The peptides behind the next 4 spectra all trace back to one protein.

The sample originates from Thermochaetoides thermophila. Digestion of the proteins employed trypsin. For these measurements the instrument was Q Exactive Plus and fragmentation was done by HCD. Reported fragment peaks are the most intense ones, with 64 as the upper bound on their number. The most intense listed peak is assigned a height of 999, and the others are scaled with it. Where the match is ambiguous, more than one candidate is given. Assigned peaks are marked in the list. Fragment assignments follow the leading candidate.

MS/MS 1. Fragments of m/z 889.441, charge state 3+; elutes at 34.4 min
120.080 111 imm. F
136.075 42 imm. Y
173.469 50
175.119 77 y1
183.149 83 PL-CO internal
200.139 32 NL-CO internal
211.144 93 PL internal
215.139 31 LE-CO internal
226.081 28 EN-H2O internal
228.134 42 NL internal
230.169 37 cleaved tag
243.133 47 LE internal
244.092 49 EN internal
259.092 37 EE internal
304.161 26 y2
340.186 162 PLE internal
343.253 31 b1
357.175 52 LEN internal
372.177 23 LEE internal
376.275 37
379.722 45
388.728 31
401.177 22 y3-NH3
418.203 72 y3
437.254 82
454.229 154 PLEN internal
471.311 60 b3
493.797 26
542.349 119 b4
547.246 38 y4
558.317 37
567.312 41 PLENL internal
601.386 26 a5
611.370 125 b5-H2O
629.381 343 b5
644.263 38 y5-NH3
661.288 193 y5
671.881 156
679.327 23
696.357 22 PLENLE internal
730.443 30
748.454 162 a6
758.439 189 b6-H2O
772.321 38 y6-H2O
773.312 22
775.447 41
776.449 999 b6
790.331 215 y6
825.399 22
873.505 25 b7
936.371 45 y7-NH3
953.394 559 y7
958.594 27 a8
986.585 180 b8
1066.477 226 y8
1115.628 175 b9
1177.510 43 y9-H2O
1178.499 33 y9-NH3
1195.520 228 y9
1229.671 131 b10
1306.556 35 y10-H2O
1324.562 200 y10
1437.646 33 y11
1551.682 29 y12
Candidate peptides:
* (tmt)-LGAASFPLENLEEIYENENER (high, 99%)

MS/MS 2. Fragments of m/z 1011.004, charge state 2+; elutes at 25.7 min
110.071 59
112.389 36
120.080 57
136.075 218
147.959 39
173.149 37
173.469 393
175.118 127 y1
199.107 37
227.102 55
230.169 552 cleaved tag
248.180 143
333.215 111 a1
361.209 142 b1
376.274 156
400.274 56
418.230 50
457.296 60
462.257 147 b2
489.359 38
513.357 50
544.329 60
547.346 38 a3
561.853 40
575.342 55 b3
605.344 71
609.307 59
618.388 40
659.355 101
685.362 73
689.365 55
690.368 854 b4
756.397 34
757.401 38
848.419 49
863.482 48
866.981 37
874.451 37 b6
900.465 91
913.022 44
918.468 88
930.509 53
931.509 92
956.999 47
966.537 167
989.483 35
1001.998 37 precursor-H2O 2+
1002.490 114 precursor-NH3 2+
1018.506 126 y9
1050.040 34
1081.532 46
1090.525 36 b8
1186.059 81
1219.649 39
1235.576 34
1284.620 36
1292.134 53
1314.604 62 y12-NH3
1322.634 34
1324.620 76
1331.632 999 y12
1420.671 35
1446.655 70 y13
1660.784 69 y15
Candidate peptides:
* (tmt)-MTLDPSESINNMGNLR (high, 99%)

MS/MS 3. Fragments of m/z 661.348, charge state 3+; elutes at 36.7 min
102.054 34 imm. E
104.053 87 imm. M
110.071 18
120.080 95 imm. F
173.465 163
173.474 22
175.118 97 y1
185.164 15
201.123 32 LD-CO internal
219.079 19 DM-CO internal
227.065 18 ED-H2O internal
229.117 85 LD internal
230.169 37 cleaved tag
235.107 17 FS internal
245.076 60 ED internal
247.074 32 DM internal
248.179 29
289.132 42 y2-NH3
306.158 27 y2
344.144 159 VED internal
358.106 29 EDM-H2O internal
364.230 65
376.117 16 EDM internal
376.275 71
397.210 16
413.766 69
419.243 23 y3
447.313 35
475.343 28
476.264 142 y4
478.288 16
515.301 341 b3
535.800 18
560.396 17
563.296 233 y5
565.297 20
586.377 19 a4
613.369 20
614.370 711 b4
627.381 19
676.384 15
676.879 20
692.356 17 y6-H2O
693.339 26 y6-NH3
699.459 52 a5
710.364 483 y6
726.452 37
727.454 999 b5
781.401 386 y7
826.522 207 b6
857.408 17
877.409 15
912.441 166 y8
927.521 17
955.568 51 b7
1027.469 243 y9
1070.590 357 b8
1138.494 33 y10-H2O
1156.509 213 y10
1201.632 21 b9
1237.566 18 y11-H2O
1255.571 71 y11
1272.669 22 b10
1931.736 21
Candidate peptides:
* (tmt)-GLDVIVEDMAFSGLMR (high, 99%)

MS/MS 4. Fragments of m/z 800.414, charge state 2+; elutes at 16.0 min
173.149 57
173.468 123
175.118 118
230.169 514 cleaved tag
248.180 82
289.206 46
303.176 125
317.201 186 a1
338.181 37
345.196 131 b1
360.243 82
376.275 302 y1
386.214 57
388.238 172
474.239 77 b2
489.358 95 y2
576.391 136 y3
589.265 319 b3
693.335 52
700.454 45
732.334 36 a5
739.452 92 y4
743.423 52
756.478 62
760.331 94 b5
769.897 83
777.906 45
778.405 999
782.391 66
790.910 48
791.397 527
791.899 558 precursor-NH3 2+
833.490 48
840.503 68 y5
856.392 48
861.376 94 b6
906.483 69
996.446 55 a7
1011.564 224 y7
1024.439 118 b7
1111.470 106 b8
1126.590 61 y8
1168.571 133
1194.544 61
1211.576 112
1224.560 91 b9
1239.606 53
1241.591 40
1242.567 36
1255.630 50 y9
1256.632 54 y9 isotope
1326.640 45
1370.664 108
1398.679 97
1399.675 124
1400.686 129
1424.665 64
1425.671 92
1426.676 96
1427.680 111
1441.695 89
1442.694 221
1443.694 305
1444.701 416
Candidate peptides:
* (tmt)-DEDGNTYSLK(tmt) (high, 99%)

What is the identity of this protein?
Putative lipid-binding protein (CTHT_0056130, G0SC68, Chaetomium thermophilum).